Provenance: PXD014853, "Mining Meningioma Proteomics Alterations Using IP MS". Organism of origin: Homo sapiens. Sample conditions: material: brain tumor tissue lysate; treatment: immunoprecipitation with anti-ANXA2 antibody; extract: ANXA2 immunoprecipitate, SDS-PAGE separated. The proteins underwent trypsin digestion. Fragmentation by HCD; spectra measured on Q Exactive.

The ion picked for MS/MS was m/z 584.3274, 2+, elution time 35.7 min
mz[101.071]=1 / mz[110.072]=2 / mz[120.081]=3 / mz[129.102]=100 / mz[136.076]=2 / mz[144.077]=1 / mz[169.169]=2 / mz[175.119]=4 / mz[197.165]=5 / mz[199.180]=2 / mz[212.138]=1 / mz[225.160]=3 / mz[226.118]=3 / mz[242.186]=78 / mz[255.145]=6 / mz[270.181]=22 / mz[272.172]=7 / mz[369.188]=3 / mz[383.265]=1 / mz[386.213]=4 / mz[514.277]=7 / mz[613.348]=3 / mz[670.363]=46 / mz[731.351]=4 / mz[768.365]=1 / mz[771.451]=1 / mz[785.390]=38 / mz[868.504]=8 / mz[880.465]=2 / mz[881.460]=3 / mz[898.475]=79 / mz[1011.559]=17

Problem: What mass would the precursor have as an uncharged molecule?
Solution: (m/z − 1.00728) × 2 = 1166.640 Da.

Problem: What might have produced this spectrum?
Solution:
- [Carbamidomethyl]-VLLDGVQNPR 85%

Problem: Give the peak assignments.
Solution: {"175.119": "y1+", "272.172": "y2+", "386.213": "y3+", "514.277": "y4+", "613.348": "y5+", "670.363": "y6+", "785.390": "y7+", "898.475": "y8+", "1011.559": "y9+", "270.181": "b2+", "383.265": "b3+", "255.145": "y2-NH3+", "369.188": "y3-NH3+", "768.365": "y7-NH3+", "880.465": "y8-H2O+", "129.102": "a1+", "242.186": "a2+", "101.071": "imm(Q)"}

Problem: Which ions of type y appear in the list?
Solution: y1, y2, y3, y4, y5, y6, y7, y8 and y9.

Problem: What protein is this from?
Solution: Complement C3 (C3, P01024), residues 306 to 315.

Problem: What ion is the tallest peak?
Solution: The peak at m/z 129.102 comes from a1+, that is, the first residue (V), charge 1+, minus CO.

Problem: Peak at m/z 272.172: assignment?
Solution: The ion at m/z 272.172 is y2+, corresponding to the last 2 residues (PR), charge 1+.